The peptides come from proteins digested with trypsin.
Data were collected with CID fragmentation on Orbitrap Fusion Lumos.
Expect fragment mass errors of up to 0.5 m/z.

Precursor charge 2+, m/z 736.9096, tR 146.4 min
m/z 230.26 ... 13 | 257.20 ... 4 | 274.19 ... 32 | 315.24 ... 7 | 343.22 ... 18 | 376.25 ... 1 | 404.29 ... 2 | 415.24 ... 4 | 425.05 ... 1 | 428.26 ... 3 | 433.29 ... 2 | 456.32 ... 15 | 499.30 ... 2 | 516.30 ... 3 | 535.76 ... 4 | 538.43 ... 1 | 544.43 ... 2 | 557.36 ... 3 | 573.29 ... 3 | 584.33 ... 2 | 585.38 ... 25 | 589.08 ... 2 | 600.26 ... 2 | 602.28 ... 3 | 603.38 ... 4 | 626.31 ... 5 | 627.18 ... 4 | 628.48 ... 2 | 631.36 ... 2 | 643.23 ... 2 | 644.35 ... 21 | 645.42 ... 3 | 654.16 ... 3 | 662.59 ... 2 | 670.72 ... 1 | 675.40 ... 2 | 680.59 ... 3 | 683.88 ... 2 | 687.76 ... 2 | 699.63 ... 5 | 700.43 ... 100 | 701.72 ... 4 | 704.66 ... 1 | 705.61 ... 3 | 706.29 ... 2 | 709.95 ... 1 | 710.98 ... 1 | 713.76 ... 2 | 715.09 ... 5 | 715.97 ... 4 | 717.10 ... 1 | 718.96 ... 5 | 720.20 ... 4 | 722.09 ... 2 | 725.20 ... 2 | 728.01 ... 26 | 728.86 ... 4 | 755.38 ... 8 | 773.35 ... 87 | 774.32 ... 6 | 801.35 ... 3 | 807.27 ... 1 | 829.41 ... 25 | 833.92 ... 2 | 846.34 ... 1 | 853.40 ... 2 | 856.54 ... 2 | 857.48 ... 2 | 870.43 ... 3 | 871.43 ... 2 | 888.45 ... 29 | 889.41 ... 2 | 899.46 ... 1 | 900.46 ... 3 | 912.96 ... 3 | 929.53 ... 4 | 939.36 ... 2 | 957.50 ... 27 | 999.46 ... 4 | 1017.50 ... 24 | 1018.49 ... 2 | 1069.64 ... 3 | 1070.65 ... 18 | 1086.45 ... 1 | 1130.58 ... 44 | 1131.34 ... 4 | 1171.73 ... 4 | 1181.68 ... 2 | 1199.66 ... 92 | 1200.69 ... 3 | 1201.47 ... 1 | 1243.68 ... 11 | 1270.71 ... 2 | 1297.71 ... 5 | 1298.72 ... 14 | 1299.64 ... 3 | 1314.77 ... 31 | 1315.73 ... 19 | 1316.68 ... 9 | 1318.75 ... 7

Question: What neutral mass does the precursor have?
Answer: The calculation (m/z − 1.00728) × 2 returns 1471.805 Da.

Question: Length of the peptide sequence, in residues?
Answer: 10 amino acid residues.

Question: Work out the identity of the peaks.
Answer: y2 +VR = 274.19, y4 +LE = 516.30, y5 +Q = 644.35, y6 +E = 773.35, y7 +D = 888.45, y8 +E = 1017.50, y9 +L = 1130.58, b1 +[TMT6plex]-L = 343.22, b2 +L = 456.32, b3 +E = 585.38, b4 +D = 700.43, b5 +E = 829.41, b6 +Q = 957.50, b7 +L = 1070.65, b8 +E = 1199.66, b9 +V = 1298.72, y2-NH3 = 257.20, y5-H2O = 626.31, y6-H2O = 755.38, y7-H2O = 870.43, y8-H2O = 999.46, a1 = 315.24, a2 = 428.26, a3 = 557.36, a6 = 929.53, a8 = 1171.73, precursor-H2O++ = 728.01, y5 13C = 645.42, y6 13C = 774.32, y7 13C = 889.41, y8 13C = 1018.49, b8 13C = 1200.69, b9 13C = 1299.64

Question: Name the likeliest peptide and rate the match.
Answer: [TMT6plex]-LLEDEQLEVR (very strong)

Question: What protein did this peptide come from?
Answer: Proteasome activator complex subunit 4 (Psme4, A0A0G2KAX0), residues 1715 to 1724.

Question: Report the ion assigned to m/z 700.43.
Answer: The ion b4 gives the peak at m/z 700.43; it corresponds to the first 4 residues (LLED), charge 1+.

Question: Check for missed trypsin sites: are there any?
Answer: The peptide contains none.

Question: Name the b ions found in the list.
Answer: b1, b2, b3, b4, b5, b6, b7, b8 and b9.